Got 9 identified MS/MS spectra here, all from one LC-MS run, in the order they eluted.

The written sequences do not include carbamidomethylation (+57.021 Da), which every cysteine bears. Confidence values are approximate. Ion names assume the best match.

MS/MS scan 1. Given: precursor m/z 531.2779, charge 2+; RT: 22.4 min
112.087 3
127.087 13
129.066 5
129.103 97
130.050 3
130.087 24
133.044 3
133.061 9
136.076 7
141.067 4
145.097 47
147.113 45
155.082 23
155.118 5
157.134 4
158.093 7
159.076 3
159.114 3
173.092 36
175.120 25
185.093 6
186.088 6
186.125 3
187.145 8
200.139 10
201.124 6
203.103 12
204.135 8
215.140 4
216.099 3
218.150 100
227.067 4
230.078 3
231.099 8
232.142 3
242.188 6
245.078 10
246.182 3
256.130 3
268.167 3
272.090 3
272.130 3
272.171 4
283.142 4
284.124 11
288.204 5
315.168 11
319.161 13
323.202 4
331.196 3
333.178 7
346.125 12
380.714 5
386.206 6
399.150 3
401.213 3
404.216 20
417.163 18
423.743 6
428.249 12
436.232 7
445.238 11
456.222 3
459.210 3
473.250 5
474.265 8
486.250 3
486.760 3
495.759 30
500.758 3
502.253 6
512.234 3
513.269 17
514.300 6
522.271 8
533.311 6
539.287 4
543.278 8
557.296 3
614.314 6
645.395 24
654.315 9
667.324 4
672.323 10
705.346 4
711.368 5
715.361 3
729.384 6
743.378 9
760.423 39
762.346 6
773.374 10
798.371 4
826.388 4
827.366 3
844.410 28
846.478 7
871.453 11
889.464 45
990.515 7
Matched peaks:
- y1-H2O, 129.103
- y1-NH3, 130.087
- a2, 145.097
- y1, 147.113
- b2-H2O, 155.082
- b2, 173.092
- y2-H2O, 200.139
- y2-NH3, 201.124
- int(TE-CO), 203.103
- y2, 218.150
- int(ED-H2O), 227.067
- int(TE), 231.099
- int(LK), 242.188
- int(ED), 245.078
- b3-H2O, 284.124
- y3-H2O, 315.168
- y6++, 323.202
- y3, 333.178
- int(TED), 346.125
- y7++, 380.714
- y4-H2O, 386.206
- b4-H2O, 399.150
- y4, 404.216
- b4, 417.163
- int(DLKA), 428.249
- y8-H2O++, 436.232
- y8++, 445.238
- int(TEDL), 459.210
- y9-H2O++, 486.760
- y9++, 495.759
- b5-H2O, 512.234
- y5-H2O, 514.300
- precursor-H2O++, 522.271
- y6, 645.395
- b7-H2O, 711.368
- b7, 729.384
- y7, 760.423
- b8, 844.410
- y8-H2O, 871.453
- y8, 889.464
- y9, 990.515
Sequence: ATEDLKADAK [0.99]
Bond coverage: 8 of 9 | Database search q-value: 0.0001 | Neutral mass: 1060.541 Da | Residues the ladder does not order: L5-K6

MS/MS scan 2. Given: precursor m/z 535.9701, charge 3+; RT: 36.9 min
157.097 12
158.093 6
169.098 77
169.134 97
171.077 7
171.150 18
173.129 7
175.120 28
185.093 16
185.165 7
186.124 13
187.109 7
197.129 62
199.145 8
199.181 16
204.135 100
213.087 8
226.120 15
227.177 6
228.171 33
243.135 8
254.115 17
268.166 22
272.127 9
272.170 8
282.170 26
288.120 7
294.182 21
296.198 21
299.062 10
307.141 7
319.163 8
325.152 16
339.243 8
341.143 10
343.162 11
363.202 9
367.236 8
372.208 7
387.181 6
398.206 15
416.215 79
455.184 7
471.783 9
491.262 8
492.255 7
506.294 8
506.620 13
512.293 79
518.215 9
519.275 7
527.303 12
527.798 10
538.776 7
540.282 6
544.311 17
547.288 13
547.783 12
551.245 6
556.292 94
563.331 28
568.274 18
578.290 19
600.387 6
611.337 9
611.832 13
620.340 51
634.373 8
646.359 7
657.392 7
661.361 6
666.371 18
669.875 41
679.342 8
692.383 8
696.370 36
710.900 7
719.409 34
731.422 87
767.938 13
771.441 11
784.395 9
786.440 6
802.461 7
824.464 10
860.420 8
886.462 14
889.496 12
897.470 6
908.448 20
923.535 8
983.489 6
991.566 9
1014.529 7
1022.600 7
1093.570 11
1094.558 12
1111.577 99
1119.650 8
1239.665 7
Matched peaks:
- b2, 169.098
- int(PV-CO), 169.134
- int(VV-CO), 171.150
- int(PD-CO), 185.093
- y2-H2O, 186.124
- y2-NH3, 187.109
- int(PV), 197.129
- int(VV), 199.145
- y2, 204.135
- int(PD), 213.087
- int(PQ), 226.120
- int(VK), 228.171
- b3, 268.166
- int(PVV), 296.198
- y3, 319.163
- a4, 339.243
- int(DNL), 343.162
- b4, 367.236
- y4-H2O, 398.206
- y4, 416.215
- y14+++, 512.293
- y5, 544.311
- y10-H2O++, 547.288
- y10-NH3++, 547.783
- y10++, 556.292
- int(PQDNL), 568.274
- y11-H2O++, 611.337
- y11-NH3++, 611.832
- y11++, 620.340
- y6, 657.392
- y12-NH3++, 661.361
- y12++, 669.875
- int(PQDNLK), 696.370
- y13-NH3++, 710.900
- y13++, 719.409
- y14++, 767.938
- y7, 771.441
- y8, 886.462
- y9, 1014.529
- y10-H2O, 1093.570
- y10-NH3, 1094.558
- y10, 1111.577
- y11, 1239.665
Sequence: APVVKPQDNLKPDGK [0.99]
Bond coverage: 13 of 14 | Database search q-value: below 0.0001 | Neutral mass: 1604.888 Da | Residues the ladder does not order: G14-K15

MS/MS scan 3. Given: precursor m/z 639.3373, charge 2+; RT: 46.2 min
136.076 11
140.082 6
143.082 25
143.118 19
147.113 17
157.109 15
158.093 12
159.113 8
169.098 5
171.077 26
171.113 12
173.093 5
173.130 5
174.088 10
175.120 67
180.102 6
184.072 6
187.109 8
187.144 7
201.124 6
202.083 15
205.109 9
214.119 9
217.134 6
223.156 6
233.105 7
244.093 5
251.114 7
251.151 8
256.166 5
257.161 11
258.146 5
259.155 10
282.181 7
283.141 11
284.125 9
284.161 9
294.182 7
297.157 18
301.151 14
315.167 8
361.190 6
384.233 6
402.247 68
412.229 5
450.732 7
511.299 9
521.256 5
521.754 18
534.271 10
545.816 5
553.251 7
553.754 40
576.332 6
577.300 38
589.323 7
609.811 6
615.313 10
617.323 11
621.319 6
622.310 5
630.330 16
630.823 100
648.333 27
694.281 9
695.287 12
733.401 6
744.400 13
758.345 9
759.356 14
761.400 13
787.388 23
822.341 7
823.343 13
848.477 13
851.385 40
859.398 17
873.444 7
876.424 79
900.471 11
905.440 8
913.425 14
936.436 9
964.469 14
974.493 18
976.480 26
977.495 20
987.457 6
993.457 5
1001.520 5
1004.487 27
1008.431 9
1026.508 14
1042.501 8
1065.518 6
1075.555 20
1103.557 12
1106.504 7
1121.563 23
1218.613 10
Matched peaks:
- y1-H2O, 157.109
- y1-NH3, 158.093
- y1, 175.120
- y2-NH3, 257.161
- y3, 402.247
- b4, 534.271
- precursor-H2O++, 630.330
- precursor-NH3++, 630.823
- a6, 733.401
- y6, 744.400
- b6, 761.400
- b7-NH3, 859.398
- y7, 873.444
- b7, 876.424
- y8, 974.493
- b8-NH3, 987.457
- b8, 1004.487
- a9, 1075.555
- b9, 1103.557
- y9, 1121.563
Sequence: RFTENLDQVR [0.99]
Bond coverage: 8 of 9 | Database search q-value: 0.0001 | Neutral mass: 1276.660 Da | Residues the ladder does not order: N5-L6
Likely interfering peptide: AAATIGEEM(+15.99)IEK, 2+, precursor 639.82. Ions: b2 143.082, y1 147.113, b3 214.119, b4 315.167, y7 851.385, y8 964.469, y9 1065.518

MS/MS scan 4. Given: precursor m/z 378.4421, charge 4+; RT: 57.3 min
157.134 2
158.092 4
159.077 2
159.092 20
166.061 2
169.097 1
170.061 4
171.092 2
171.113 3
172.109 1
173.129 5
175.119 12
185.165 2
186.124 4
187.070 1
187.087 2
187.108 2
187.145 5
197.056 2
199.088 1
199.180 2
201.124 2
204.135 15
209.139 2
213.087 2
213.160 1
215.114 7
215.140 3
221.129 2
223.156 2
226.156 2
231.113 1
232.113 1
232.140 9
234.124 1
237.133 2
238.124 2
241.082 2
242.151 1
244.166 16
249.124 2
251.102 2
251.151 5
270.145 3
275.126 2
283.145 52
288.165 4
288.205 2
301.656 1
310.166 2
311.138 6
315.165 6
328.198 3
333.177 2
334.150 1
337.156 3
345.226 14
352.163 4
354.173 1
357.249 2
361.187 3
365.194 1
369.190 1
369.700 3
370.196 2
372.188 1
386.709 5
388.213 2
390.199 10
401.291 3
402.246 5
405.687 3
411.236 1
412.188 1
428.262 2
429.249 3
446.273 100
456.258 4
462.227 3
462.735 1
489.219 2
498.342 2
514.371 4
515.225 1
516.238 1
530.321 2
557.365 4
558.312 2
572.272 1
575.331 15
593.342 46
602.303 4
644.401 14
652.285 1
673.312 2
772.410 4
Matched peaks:
- immonium W, 159.092
- b2, 171.113
- y2-H2O, 186.124
- y4-NH3++, 187.087
- y2-NH3, 187.108
- y2, 204.135
- y3-H2O, 315.165
- y3, 333.177
- y4-H2O, 372.188
- b7++, 386.709
- y4, 390.199
- a5, 530.321
- b5, 558.312
- b7, 772.410
Sequence: GLLHHVDYWGEGK [0.90]
Bond coverage: 6 of 12 | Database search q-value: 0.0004 | Neutral mass: 1509.739 Da | Residues the ladder does not order: G1-L2, L3-H5, V6-D7, Y8-W9, G12-K13

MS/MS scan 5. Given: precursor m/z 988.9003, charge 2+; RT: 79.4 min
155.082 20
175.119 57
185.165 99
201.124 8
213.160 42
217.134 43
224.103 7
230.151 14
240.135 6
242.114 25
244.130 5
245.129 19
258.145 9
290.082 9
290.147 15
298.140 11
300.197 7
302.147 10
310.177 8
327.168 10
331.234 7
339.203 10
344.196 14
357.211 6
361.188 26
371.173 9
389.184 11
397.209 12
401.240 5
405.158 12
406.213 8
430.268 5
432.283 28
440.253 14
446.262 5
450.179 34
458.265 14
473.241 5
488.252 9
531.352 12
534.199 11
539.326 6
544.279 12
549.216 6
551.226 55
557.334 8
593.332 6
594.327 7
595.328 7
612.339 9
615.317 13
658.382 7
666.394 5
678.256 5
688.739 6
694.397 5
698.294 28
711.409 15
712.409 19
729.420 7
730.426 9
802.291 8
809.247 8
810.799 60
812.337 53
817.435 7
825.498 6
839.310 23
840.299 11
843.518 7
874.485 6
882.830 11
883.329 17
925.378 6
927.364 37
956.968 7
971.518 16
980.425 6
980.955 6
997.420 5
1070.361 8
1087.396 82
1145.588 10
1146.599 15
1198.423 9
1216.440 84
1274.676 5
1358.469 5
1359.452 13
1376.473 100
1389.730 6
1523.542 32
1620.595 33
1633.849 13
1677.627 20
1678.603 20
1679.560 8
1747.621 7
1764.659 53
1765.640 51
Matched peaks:
- int(GP), 155.082
- y1, 175.119
- a2, 185.165
- int(IS), 201.124
- b2, 213.160
- int(PF-CO), 217.134
- int(SGP-H2O), 224.103
- int(ISG-H2O), 240.135
- int(SGP), 242.114
- int(PF), 245.129
- int(ISG), 258.145
- int(CE), 290.082
- y2, 290.147
- b4-H2O, 339.203
- b4, 357.211
- int(SGPF), 389.184
- int(PFC), 405.158
- y3, 450.179
- y4-NH3, 534.199
- y4, 551.226
- y10++, 688.739
- y5, 698.294
- y12-NH3++, 802.291
- y12++, 810.799
- y6, 812.337
- y13++, 839.310
- y14++, 882.830
- y14++ isotope, 883.329
- y7, 927.364
- y8-NH3, 1070.361
- y8, 1087.396
- y9-H2O, 1198.423
- y9, 1216.440
- y10-H2O, 1358.469
- y10-NH3, 1359.452
- y10, 1376.473
- y11, 1523.542
- y12, 1620.595
- y13, 1677.627
- y14-NH3, 1747.621
- y14, 1764.659
Sequence: VISGPFCECDNFTCDR [0.99]
Bond coverage: 14 of 15 | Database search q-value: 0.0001 | Source protein: Integrin beta (100313947, D1MBK3) | Residues: 579-594 | Neutral mass: 1975.786 Da | Residues the ladder does not order: V1-I2

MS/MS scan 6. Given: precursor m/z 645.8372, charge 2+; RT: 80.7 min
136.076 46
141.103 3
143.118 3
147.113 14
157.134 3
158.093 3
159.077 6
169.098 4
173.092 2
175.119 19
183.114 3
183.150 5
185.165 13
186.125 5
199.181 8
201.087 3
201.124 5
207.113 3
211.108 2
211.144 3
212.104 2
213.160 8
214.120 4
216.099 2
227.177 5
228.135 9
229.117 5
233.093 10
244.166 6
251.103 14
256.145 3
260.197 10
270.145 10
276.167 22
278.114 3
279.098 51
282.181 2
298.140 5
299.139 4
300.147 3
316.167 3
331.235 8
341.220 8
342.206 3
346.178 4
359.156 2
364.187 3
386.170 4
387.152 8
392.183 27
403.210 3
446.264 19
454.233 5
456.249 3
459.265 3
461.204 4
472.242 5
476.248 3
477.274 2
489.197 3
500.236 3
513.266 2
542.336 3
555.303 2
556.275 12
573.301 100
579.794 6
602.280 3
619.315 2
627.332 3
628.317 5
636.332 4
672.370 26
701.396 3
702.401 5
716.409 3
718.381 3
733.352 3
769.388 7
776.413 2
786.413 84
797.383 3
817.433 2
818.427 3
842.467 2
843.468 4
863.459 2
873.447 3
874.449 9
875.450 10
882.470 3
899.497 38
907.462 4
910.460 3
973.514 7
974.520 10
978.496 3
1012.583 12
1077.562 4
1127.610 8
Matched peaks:
- immonium Y, 136.076
- int(PA-CO), 141.103
- y1-NH3, 158.093
- int(PA), 169.098
- int(AE-CO), 173.092
- y1, 175.119
- int(NV-CO), 186.125
- int(LL-CO), 199.181
- int(AE), 201.087
- int(DL-CO), 201.124
- int(NV), 214.120
- int(LL), 227.177
- int(LN), 228.135
- int(DL), 229.117
- a2, 251.103
- y2, 276.167
- b2, 279.098
- int(PAE), 298.140
- int(LLN), 341.220
- int(DLL), 342.206
- a3, 364.187
- b3, 392.183
- int(DLLN), 456.249
- y4, 476.248
- y10-H2O++, 555.303
- y5-NH3, 556.275
- y5, 573.301
- b5-NH3, 602.280
- b5, 619.315
- y6, 672.370
- b6, 718.381
- y7-NH3, 769.388
- y7, 786.413
- y8-NH3, 882.470
- y8, 899.497
- y9, 1012.583
- y10, 1127.610
Sequence: YDLLNVPAETR [0.99]
Bond coverage: 9 of 10 | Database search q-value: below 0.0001 | Neutral mass: 1289.660 Da | Residues the ladder does not order: A8-E9

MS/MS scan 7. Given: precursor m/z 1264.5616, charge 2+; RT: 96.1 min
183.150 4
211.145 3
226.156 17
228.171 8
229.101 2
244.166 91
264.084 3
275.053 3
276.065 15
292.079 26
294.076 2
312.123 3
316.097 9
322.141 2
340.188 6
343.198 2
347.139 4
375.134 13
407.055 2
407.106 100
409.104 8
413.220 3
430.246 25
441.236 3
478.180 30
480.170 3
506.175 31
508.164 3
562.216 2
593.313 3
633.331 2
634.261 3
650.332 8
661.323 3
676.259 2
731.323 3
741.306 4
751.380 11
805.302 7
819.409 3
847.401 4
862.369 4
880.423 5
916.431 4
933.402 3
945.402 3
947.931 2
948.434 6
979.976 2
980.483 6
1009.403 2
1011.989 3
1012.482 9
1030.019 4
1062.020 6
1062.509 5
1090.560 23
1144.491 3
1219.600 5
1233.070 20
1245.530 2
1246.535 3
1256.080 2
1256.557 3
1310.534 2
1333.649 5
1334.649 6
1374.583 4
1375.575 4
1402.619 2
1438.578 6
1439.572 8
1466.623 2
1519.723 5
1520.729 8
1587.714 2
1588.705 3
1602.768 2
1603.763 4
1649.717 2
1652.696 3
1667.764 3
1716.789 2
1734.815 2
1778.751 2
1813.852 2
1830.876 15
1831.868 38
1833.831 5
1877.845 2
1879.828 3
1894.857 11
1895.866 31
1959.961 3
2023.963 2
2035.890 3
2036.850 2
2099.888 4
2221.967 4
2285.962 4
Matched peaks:
- int(PL-CO), 183.150
- int(PL), 211.145
- y2-H2O, 226.156
- int(VK), 228.171
- int(PM), 229.101
- y2, 244.166
- a2, 264.084
- int(CD), 276.065
- b2, 292.079
- int(TGY), 322.141
- int(EPL), 340.188
- int(DVK), 343.198
- int(CDV), 375.134
- b3, 407.106
- y3-NH3, 413.220
- y3, 430.246
- int(PLET), 441.236
- a4, 478.180
- b4, 506.175
- int(PMM(+15.99)W), 562.216
- y4, 593.313
- y5, 650.332
- int(PLETGY), 661.323
- int(PMM(+15.99)WN), 676.259
- b6, 731.323
- y6, 751.380
- int(PMM(+15.99)WNE), 805.302
- b7, 862.369
- y7, 880.423
- b8-CH4SO, 945.402
- y15++, 947.931
- y16-CH4SO++, 979.976
- b8, 1009.403
- y16++, 1011.989
- y9, 1090.560
- y10, 1219.600
- b10-CH4SO, 1245.530
- b10-CH4SO isotope, 1246.535
- y11, 1333.649
- y11 isotope, 1334.649
- b11, 1438.578
- b11 isotope, 1439.572
- y12, 1519.723
- y12 isotope, 1520.729
- y13-CH4SO, 1602.768
- y13-CH4SO isotope, 1603.763
- y15-NH3, 1877.845
- y15, 1894.857
Sequence: MCDVKPMM(+15.99)WNEPLETGYWPK [0.90] or MCDVKPM(+15.99)MWNEPLETGYWPK [0.05]
The fragments leave the site open.
Bond coverage: 16 of 19 | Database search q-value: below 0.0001 | Neutral mass: 2527.109 Da | Residues the ladder does not order: M1-C2, P12-L13, P19-K20

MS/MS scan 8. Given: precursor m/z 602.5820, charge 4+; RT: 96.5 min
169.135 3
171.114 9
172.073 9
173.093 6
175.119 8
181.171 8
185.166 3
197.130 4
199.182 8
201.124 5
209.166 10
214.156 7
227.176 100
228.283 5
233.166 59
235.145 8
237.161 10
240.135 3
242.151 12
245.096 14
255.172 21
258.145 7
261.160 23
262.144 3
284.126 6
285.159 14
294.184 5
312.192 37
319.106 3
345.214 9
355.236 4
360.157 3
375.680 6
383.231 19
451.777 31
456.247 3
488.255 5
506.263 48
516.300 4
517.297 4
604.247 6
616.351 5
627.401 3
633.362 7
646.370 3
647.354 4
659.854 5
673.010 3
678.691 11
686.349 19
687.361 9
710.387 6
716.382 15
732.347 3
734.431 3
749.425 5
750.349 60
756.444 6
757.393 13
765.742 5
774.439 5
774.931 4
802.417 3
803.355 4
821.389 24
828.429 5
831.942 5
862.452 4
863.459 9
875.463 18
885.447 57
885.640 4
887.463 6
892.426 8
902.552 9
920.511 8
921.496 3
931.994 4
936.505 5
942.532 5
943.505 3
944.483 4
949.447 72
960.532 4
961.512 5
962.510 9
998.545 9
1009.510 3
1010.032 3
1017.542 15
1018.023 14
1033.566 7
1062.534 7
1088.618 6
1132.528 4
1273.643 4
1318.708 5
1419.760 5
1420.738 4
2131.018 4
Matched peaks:
- a2, 233.166
- y2-H2O, 258.145
- b2, 261.160
- int(IGN), 285.159
- y7++, 451.777
- y5, 633.362
- y11++, 659.854
- y18+++, 678.691
- b13-NH3++, 687.361
- y12++, 710.387
- y19+++, 716.382
- y13++, 774.439
- y14++, 831.942
- y15++, 875.463
- y7, 902.552
- y16++, 931.994
- b17++, 936.505
- y18++, 1017.542
- y9, 1088.618
- y11, 1318.708
- y12, 1419.760
Sequence: IFIGNLSDKTTEADLRPLFEK [0.90]
Bond coverage: 12 of 20 | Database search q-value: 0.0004 | Source protein: Lark-PA (lark, Q5I7M6) | Residues: 9-29 | Neutral mass: 2406.299 Da | Residues the ladder does not order: I1-F2, G4-N5, T11-E12, A13-D14, L15-R16, L18-K21

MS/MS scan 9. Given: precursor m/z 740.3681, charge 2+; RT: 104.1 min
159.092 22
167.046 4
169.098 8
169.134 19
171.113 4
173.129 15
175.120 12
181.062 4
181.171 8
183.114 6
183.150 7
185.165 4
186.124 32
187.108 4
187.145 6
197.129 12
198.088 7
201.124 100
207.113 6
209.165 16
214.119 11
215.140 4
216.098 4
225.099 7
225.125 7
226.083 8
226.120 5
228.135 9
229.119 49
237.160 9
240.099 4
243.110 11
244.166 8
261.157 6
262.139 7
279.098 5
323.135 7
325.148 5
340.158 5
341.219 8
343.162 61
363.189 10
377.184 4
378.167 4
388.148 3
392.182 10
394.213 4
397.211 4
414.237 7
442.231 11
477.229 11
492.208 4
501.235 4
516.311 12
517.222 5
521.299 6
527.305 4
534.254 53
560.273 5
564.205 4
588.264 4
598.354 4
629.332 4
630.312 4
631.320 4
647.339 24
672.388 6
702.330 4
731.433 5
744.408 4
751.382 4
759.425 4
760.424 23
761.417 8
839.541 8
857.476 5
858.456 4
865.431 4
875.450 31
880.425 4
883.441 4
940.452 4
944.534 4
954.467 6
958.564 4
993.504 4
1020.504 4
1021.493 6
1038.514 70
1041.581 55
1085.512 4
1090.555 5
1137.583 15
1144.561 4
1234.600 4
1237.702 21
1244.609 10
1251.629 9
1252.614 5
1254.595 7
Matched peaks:
- int(IG), 171.113
- int(NV-CO), 186.124
- int(NT-H2O), 198.088
- a2, 201.124
- int(NV), 214.119
- int(NT), 216.098
- int(LN), 228.135
- b2, 229.119
- y2, 262.139
- int(YD), 279.098
- b3-H2O, 325.148
- b3, 343.162
- y3, 363.189
- int(NVY), 377.184
- int(VYD), 378.167
- int(GNTD), 388.148
- int(YDL), 392.182
- a4, 414.237
- b4, 442.231
- y4, 477.229
- int(NVYD), 492.208
- y5-NH3, 517.222
- y5, 534.254
- b5-NH3, 588.264
- y6-H2O, 629.332
- y6-NH3, 630.312
- y6, 647.339
- y7, 760.424
- y8, 875.450
- y9-H2O, 1020.504
- y9-NH3, 1021.493
- y9, 1038.514
- y10, 1137.583
- y11-NH3, 1234.600
- y11, 1251.629
Sequence: DLNVYDLIGNTDK [0.99]
Bond coverage: 10 of 12 | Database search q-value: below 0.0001 | Source protein: Cation-dependent mannose-6-phosphate receptor (101744659, A0A8R2ALS9) | Residues: 120-132 | Neutral mass: 1478.722 Da | Residues the ladder does not order: D1-L2, D12-K13

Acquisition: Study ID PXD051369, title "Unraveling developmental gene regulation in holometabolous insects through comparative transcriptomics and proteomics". Source species: Bombyx mori. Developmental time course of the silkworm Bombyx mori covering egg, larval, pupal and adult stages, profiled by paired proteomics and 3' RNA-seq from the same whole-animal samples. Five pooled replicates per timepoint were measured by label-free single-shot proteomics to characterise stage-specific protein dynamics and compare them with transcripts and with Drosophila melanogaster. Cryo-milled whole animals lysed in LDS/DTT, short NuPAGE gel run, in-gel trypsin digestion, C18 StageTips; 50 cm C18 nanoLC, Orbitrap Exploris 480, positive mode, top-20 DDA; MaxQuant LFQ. Proteolytic enzyme: trypsin. The instrument was Orbitrap Exploris 480, and the fragmentation method was HCD.